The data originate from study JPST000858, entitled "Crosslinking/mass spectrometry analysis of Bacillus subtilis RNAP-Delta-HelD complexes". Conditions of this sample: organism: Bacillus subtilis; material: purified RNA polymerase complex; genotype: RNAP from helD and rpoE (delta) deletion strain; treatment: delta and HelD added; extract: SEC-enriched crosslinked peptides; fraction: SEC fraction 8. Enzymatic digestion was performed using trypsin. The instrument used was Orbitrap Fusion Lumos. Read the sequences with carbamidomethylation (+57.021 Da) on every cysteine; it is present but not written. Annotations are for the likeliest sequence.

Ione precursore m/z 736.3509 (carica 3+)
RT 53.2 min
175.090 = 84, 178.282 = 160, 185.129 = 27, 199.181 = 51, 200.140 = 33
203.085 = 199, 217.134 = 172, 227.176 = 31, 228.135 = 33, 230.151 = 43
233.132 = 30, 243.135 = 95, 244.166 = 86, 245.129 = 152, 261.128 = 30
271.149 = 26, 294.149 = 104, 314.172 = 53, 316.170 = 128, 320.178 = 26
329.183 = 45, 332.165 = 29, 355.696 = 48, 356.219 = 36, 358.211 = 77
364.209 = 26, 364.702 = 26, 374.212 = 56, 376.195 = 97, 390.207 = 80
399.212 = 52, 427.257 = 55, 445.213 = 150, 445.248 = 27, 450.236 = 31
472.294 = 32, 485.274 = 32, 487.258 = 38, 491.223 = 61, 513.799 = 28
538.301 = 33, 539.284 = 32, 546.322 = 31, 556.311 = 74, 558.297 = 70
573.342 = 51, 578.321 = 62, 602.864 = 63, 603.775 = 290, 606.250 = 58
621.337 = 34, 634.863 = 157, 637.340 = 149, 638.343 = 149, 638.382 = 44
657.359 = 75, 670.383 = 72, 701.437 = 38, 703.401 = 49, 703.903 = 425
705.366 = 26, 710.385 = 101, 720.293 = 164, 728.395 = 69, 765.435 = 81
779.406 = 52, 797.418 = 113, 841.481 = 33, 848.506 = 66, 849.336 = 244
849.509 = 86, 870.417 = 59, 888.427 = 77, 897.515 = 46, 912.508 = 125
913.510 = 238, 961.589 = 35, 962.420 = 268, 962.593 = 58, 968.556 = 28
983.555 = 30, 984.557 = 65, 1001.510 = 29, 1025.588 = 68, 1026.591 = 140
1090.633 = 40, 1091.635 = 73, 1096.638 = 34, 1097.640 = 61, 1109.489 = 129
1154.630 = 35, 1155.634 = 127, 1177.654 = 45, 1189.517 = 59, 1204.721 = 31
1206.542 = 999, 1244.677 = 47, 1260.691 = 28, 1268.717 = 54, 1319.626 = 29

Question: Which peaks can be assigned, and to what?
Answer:
m/z 376.195: y3 +SNR
m/z 491.223: y4 +D
m/z 606.250: y5 +D
m/z 720.293: y6 +N
m/z 849.336: y7 +E
m/z 962.420: y8 +L
m/z 1109.489: y9 +F
m/z 1206.542: y10 +P
m/z 603.775: y10^2
m/z 1319.626: y11 +I
m/z 228.135: b2 +QV
m/z 485.274: b5 +VSA
m/z 556.311: b6 +A
m/z 657.359: b7 +T
m/z 728.395: b8 +A
m/z 888.427: b9 +C
m/z 1001.510: b10 +I
m/z 1189.517: y10-NH3
m/z 538.301: b6-H2O
m/z 539.284: b6-NH3
m/z 710.385: b8-H2O
m/z 870.417: b9-H2O
m/z 200.140: a2
m/z 329.183: internal VSAA
m/z 358.211: internal IPF
m/z 390.207: internal FLE
m/z 487.258: internal PFLE

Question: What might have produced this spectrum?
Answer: {"QVVSAATACIPFLENDDSNR": 0.99}

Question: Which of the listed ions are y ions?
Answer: y3, y4, y5, y6, y7, y8, y9, y10 and y11.

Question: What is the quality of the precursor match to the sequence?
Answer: Calculation gives m/z 736.3514, hence an error of -0.7 ppm.